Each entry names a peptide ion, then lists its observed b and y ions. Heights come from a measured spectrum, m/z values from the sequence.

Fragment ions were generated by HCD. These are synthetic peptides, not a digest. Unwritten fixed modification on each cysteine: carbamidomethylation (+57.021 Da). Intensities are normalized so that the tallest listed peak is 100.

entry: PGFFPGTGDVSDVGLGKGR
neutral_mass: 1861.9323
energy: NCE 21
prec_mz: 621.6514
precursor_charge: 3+
mass: [155.081,232.140,294.185,302.150,343.719,417.257,444.749,449.218,494.283,530.341,587.362,603.293,630.831,659.341,686.431,707.868,781.402,854.936,876.389,883.447,888.490,1177.516]
int: [7,1,2,14,9,2,3,24,4,2,6,2,2,6,3,100,17,7,2,9,2,2]
assignment: ["b2","y2","y6++","b3","y7++","y4","y9++","b4","y10++","y5","y6","b6","y13++","y14++","y7","y15++","y16++","y17++","b9","y18++","y9","b12"]

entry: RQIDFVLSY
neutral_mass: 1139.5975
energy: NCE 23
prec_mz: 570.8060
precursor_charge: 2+
mass: [182.081,269.113,285.167,330.677,380.211,382.197,398.251,436.753,480.269,481.266,513.278,660.346,759.415,872.499,959.531]
int: [29,84,1,1,11,13,1,19,20,1,3,12,64,100,25]
assignment: ["y1","y2","b2","b5++","b6++","y3","b3","b7++","b8++","y4","b4","b5","b6","b7","b8"]

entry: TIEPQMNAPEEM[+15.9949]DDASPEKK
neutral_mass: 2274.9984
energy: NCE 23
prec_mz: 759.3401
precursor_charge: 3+
mass: [147.113,215.139,275.208,344.182,501.303,583.256,696.303,731.822,788.843,854.364,966.919,1031.441]
int: [2,40,3,23,2,3,10,8,8,8,100,34]
assignment: ["y1","b2","y2","b3","y4","y10++","y12++","y13++","y14++","y15++","y17++","y18++"]

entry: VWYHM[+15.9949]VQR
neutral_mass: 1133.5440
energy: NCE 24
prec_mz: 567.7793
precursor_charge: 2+
mass: [175.119,286.155,303.178,343.674,402.246,416.694,425.205,449.218,518.245,549.281,586.277,686.340,733.313,832.381,849.404,960.440,1035.483]
int: [14,78,9,27,8,1,90,7,75,27,8,62,5,6,100,10,3]
assignment: ["y1","b2","y2","y5++","y3","b6++","y6++","b3","y7++","y4","b4","y5","b5","b6","y6","b7","y7"]

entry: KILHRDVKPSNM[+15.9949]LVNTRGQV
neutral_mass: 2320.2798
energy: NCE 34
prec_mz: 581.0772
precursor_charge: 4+
mass: [118.086,242.186,382.232,459.267,479.266,516.961,560.315,587.856,644.878,656.346,674.358,694.041,718.396,730.388,731.736,773.426,774.938,862.526,886.510,990.621]
int: [18,3,6,2,15,6,18,4,7,7,100,13,14,4,9,51,10,4,12,3]
assignment: ["y1","b2","b6++","y4","b12+++","b13+++","y5","b10++","b11++","y17+++","y6","y18+++","b12++","y13++","y19+++","y7","b13++","b7","y8","b8"]

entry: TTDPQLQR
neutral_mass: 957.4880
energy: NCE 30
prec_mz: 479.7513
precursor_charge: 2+
mass: [203.103,303.178,318.130,321.190,378.704,416.262,544.320,641.373,756.400,857.448]
int: [16,4,6,42,7,9,4,100,38,6]
assignment: ["b2","y2","b3","y5++","y6++","y3","y4","y5","y6","y7"]

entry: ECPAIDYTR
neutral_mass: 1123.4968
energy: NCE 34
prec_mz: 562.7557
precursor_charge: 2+
mass: [175.119,276.167,290.081,334.174,387.133,418.219,439.230,458.170,498.234,554.257,667.341,738.378,835.431]
int: [6,2,14,1,1,24,23,1,2,23,26,22,100]
assignment: ["y1","y2","b2","y5++","b3","y7++","y3","b4","y8++","y4","y5","y6","y7"]